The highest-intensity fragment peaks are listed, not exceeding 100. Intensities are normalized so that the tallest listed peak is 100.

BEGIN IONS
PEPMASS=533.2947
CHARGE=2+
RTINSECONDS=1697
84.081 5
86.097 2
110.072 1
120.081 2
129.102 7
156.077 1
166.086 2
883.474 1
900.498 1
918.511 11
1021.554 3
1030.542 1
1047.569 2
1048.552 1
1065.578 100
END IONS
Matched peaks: 166.09 y1 +F | 900.50 b8 | 883.47 b8-NH3 | 1065.58 precursor | 86.10 imm. L/I | 120.08 imm. F
Putative IDs: {"LARRTNSTF": "tentative"}

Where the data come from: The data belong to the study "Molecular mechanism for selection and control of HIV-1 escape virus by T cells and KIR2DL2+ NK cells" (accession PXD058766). Species in the dataset: Homo sapiens and Human immunodeficiency virus 1. Recorded for this sample: strain: CD4.221-C*12:02; material: B lymphoblastoid cells; treatment: HIV-1 NL4-3 PolV472A infection; genotype: virus Pol V472A mutant; time: 3 days post infection; extract: HLA class I peptides (W6/32 immunoprecipitation); fraction: even fraction pool. The peptides were measured without protease digestion. Instrument used: Q Exactive HF.